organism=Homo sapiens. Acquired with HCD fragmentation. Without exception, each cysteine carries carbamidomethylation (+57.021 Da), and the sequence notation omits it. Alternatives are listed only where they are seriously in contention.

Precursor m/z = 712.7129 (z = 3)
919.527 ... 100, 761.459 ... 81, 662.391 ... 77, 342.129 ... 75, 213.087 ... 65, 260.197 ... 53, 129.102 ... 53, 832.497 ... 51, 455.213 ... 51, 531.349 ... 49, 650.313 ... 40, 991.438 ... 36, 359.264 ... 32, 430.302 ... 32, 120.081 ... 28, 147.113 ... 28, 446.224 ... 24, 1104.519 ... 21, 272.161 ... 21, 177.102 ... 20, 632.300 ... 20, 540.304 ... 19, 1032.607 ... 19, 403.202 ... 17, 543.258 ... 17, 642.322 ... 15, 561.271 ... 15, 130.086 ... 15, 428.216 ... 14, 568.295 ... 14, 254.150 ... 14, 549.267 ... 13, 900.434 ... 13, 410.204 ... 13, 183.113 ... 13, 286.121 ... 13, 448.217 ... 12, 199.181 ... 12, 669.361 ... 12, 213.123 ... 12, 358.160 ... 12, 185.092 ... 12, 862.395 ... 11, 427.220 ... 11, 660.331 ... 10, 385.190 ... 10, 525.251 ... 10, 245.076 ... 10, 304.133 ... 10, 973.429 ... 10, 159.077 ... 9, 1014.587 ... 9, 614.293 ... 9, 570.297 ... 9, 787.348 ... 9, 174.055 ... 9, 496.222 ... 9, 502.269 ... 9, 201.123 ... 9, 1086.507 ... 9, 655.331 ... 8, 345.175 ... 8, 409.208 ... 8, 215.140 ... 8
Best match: GFKDTTPDELLSAVMTAVLK - very high
Modified residues: none
Formula: C95H158N22O31S
Calculated mass: 2135.1184 Da
Matched intensity: 82%
Bond coverage: 15 of 19
Organism: Homo sapiens
Residues whose order the peaks leave open: G1-D4, P7-D8
Fragment matches: 147.113 [y_1 +K]; 260.197 [y_2 +L]; 359.264 [y_3 +V]; 430.302 [y_4 +A]; 531.349 [y_5 +T]; 662.391 [y_6 +M]; 761.459 [y_7 +V]; 832.497 [y_8 +A]; 919.527 [y_9 +S]; 1032.607 [y_10 +L]; 448.217 [b_4]; 549.267 [b_5 +T]; 650.313 [b_6 +T]; 862.395 [b_8 +PD]; 991.438 [b_9 +E]; 496.222 [b_9(2+)]; 1104.519 [b_10 +L]; 129.102 [y_1-H2O]; 130.086 [y_1-NH3]; 632.300 [b_6-H2O]; 973.429 [b_9-H2O]; 1086.507 [b_10-H2O]; 177.102 [a_2]; 159.077 [int(SA)]; 183.113 [int(LS-H2O)]; 185.092 [int(PD-CO)]; 201.123 [int(LS)]; 213.087 [int(PD)]; 245.076 [int(DE)]; 254.150 [int(LSA-H2O)]; 272.161 [int(LSA)]; 286.121 [int(MTA-H2O)]; 304.133 [int(MTA)]; 342.129 [int(PDE)]; 345.175 [int(KDT)]; 358.160 [int(DEL)]; 403.202 [int(AVMT)]; 446.224 [int(KDTT)]; 455.213 [int(PDEL)]; 568.295 [int(PDELL)]; 655.331 [int(PDELLS)]; 120.081 [F immonium]